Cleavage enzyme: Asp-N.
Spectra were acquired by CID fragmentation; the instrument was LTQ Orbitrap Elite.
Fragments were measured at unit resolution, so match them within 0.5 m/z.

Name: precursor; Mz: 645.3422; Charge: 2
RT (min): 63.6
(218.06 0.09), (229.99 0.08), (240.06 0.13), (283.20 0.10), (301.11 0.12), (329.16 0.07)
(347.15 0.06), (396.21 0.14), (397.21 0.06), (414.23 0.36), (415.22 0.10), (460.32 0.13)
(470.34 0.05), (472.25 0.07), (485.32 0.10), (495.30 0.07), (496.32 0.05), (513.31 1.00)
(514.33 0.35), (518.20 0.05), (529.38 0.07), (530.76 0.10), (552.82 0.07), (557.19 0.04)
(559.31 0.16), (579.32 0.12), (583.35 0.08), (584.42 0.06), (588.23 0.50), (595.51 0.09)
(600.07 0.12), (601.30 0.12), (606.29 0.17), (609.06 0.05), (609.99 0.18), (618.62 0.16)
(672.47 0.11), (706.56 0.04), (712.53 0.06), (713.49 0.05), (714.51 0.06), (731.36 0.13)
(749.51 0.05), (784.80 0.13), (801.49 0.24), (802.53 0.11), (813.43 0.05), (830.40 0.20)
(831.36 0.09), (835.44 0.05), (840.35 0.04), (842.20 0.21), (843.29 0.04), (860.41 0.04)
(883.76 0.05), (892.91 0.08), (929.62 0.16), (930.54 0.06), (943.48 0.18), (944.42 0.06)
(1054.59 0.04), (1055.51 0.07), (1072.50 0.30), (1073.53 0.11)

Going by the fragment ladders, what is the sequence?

The precursor, m/z 645.3422 with charge state 2+, has neutral mass 1288.670 Da.

Series: y; read from: C-terminus; start: water plus a proton (19.018):
y2 218.06: +199.04 = a mass that would fit A + K/Q
y3 347.15: +129.09 = E
y4 460.32: +113.17 = L/I
y5 559.31: +98.99 = V
y6 672.47: +113.16 = L/I
y7 801.49: +129.02 = E
y8 929.62: +128.13 = K/Q
Subtracting the last y ion from MH+: 360.06 = unidentified residues

Take a proton (1.007) as the start and read the b series from the N-terminus:
b2 229.99: +228.98 = a mass that would fit D + N, or K/Q + T
b? 731.36: +501.37 = unidentified residues
b? 830.40: +99.04 = V
b? 943.48: +113.08 = L/I
b? 1072.50: +129.02 = E
Delta (MH+ - H2O - last b): 199.17 = a mass that would fit A + K/Q

Given the precursor mass, the b ion at 229.99 and the y ion at 929.62 break bonds that are 131.07 apart: M

From these steps alone: [gap 228.98]M(K/Q)ELVLE[gap 199.04]. L = Leu or Ile.

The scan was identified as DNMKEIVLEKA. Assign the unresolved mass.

228.98 Da is DN, whose residues add up to 229.070.
199.04 Da is KA, whose residues add up to 199.132.
Total: 1288.670 Da calculated, 1288.670 Da from the precursor.

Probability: 99%
Ion assignments: 588.23 -> y10²⁺, 1072.50 -> b9, 801.49 -> y7, 830.40 -> b7, 943.48 -> b8, 929.62 -> y8, 559.31 -> y5, 460.32 -> y4, 731.36 -> b6, 601.30 -> b5-NH3 or b10²⁺, 672.47 -> y6, 802.53 -> y7 isotope, 1073.53 -> b9 isotope, 530.76 -> y9²⁺, 218.06 -> y2, 831.36 -> b7 isotope, 229.99 -> b2, 329.16 -> y3-H2O, 472.25 -> b4-NH3, 1055.51 -> b9-NH3, 930.54 -> y8 isotope, 347.15 -> y3, 944.42 -> b8 isotope, 813.43 -> b7-NH3, 1054.59 -> b9-H2O